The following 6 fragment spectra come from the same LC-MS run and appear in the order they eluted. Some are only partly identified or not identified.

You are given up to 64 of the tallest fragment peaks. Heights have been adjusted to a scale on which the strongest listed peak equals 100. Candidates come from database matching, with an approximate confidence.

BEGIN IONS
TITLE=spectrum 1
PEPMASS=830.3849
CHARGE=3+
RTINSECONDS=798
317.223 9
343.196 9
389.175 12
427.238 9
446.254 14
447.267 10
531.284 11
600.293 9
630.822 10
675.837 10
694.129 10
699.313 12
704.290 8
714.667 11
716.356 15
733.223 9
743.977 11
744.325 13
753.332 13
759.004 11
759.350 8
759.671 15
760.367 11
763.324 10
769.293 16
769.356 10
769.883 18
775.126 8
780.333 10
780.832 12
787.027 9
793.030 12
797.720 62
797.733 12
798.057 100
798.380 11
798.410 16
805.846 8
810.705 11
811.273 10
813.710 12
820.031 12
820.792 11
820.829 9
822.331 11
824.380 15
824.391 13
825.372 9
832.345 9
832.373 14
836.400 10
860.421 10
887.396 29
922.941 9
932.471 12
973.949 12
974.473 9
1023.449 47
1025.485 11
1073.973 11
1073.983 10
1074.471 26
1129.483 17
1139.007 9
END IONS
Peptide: LTQTSGQSTHTHKEPAS[+79.9663]GDEGIK
Confidence: toss-up, 60%
Other contenders: LTQTSGQSTHT[+79.9663]HKEPASGDEGIK, long shot, 20%; LTQTSGQS[+79.9663]THTHKEPASGDEGIK, long shot, 5%
Species: Homo sapiens | Neutral mass: 2488.133 Da
Assigned peaks for the leading candidate: 317.223 -> y3, 446.254 -> y4, 887.396 -> y16^2, 1023.449 -> y19^2, 1073.973 -> y20^2, 759.004 -> y21^3, 343.196 -> b3, 531.284 -> b5, 716.356 -> b7, 600.293 -> y6-18, 675.837 -> y13-98^2, 974.473 -> y19-98^2, 1129.483 -> y21-17^2, 760.367 -> b14-17^2, 797.720 -> p-98^3, 824.380 -> p-18^3, 798.057 -> p-98^3 isotope, 1074.471 -> y20^2 isotope

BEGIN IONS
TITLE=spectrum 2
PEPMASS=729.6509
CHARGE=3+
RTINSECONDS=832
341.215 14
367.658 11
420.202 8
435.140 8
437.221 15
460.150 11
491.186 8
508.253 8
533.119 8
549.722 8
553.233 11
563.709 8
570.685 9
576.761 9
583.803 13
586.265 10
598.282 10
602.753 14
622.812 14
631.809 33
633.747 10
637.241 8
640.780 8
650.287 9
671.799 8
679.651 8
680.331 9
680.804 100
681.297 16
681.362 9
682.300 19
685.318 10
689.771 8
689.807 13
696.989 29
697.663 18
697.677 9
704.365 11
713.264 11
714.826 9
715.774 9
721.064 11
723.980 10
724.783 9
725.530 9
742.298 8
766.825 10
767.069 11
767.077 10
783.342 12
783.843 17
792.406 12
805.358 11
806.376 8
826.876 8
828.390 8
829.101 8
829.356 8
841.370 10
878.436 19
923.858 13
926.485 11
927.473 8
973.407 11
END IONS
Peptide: GRGPS[+79.9663]PEGSSSTESSPEHPPK
Confidence: very likely, 90%
PTMs: phosphorylation on S5 | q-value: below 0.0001 | Species: Homo sapiens | Neutral mass: 2185.931 Da
Assigned peaks: 341.215 -> y3, 704.365 -> y6, 878.436 -> y8, 598.282 -> y11^2, 685.318 -> y13^2, 826.876 -> y16^2, 742.298 -> b15^2, 923.858 -> b18^2, 437.221 -> b5-98, 689.771 -> b14-18^2, 696.989 -> p-98^3, 723.980 -> p-17^3

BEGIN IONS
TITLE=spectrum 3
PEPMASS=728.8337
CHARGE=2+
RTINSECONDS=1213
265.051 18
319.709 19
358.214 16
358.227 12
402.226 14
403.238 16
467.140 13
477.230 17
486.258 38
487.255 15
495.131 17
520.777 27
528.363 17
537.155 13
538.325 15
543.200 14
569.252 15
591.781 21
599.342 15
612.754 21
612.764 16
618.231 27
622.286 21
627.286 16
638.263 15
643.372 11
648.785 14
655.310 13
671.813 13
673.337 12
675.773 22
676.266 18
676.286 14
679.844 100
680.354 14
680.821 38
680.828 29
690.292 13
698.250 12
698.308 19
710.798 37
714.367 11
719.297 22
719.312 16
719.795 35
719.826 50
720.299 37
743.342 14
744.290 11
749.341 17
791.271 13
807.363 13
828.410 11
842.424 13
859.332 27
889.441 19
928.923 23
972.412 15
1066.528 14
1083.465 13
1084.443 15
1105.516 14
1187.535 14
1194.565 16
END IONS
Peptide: DKIELDS[+79.9663]SSPASK
Confidence: long shot, 30%
Other contenders: DKIELDSSS[+79.9663]PASK, long shot, 30%; DKIELDSS[+79.9663]SPASK, long shot, 15%; DKIELDSSSPAS[+79.9663]K, long shot, 15%
Species: Homo sapiens | Neutral mass: 1455.653 Da
Assigned peaks for the leading candidate: 486.258 -> b4, 599.342 -> b5, 714.367 -> b6, 679.844 -> p-98^2, 719.826 -> p-18^2

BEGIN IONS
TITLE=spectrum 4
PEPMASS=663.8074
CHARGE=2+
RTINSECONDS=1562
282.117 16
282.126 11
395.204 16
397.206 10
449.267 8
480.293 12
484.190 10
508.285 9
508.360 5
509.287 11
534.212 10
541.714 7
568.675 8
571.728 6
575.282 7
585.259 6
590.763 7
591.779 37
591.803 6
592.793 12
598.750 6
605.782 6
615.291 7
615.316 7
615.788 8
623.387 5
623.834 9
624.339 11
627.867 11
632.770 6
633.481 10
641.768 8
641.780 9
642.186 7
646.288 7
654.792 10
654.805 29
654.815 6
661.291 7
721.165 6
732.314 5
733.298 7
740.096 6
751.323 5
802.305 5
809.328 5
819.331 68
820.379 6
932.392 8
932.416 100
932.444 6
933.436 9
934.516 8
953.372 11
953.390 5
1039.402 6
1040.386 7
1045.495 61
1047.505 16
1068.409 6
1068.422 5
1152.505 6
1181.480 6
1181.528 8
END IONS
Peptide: SGHILSY[+79.9663]DNIK
Confidence: near certain, 99%
PTMs: phosphorylation on Y7 | Species: Homo sapiens | Neutral mass: 1325.600 Da
Assigned peaks: 819.331 -> y6, 932.416 -> y7, 1045.495 -> y8, 591.779 -> y9^2, 282.117 -> b3, 395.204 -> b4, 508.285 -> b5, 953.372 -> b8, 534.212 -> b9^2, 590.763 -> b10^2, 802.305 -> y6-17, 480.293 -> a5, 654.805 -> p-18^2

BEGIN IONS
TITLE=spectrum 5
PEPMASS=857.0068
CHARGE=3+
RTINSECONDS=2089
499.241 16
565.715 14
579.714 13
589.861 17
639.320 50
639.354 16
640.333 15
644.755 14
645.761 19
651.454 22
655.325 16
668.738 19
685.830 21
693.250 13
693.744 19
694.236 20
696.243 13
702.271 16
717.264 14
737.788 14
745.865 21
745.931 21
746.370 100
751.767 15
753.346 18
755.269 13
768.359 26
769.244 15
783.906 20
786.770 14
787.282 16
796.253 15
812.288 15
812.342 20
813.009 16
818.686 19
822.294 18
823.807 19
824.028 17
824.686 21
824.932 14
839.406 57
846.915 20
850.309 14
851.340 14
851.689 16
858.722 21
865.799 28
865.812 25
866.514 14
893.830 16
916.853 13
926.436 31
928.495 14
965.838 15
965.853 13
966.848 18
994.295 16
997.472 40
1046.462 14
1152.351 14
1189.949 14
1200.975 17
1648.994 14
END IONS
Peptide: TATC[+57.0215]HS[+79.9663]SSS[+79.9663]PPIDAASAEPYGFR
Confidence: long shot, 15%
Other contenders: T[+79.9663]ATC[+57.0215]HSSSS[+79.9663]PPIDAASAEPYGFR, long shot, 15%; TATC[+57.0215]HSS[+79.9663]SS[+79.9663]PPIDAASAEPYGFR, long shot, 15%; TATC[+57.0215]HSSS[+79.9663]S[+79.9663]PPIDAASAEPYGFR, long shot, 10%
Neutral mass: 2567.999 Da
Assigned peaks for the leading candidate: 639.320 -> y5, 768.359 -> y6, 839.406 -> y7, 926.436 -> y8, 997.472 -> y9, 499.241 -> y9^2, 745.865 -> y14^2, 693.744 -> b12^2, 786.770 -> b14^2, 822.294 -> b15^2, 865.812 -> b16^2, 965.853 -> b18^2, 1189.949 -> y21-18^2, 644.755 -> b12-98^2, 702.271 -> b13-98^2, 737.788 -> b14-98^2, 916.853 -> b18-98^2, 851.340 -> p-17^3

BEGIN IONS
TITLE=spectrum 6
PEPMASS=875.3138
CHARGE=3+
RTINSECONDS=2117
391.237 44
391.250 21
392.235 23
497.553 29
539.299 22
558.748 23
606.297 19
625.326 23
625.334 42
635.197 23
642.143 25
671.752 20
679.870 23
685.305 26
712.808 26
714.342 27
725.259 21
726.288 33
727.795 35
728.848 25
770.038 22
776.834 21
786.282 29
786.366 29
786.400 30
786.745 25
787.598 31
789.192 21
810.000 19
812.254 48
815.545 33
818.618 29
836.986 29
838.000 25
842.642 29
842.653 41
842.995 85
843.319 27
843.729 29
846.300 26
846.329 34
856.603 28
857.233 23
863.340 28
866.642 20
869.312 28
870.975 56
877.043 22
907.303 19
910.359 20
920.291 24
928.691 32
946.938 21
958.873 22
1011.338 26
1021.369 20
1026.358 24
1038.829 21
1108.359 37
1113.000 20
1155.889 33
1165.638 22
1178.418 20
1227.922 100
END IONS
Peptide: AVSGYQS[+79.9663]HDDSSDNS[+79.9663]EC[+57.0215]SFPFK
Confidence: long shot, 10%
Other contenders: AVSGYQSHDDS[+79.9663]SDNS[+79.9663]EC[+57.0215]SFPFK, long shot, 10%; AVS[+79.9663]GYQSHDDSSDNS[+79.9663]EC[+57.0215]SFPFK, long shot, 5%; AVSGY[+79.9663]QSHDDSSDNS[+79.9663]EC[+57.0215]SFPFK, long shot, 5%
Neutral mass: 2622.920 Da
Assigned peaks for the leading candidate: 391.237 -> y3, 625.334 -> y5, 818.618 -> y20^3, 606.297 -> b6, 910.359 -> b8, 920.291 -> b16^2, 1178.418 -> y9-17, 1108.359 -> b19-18^2, 842.653 -> p-98^3, 869.312 -> p-18^3, 842.995 -> p-98^3 isotope

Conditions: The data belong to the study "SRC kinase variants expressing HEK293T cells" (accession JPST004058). Taxon: Homo sapiens. Recorded for this sample: strain: HEK293T; material: cell lysate; extract: TiO2 phosphopeptide enrichment. Digestion was done with trypsin.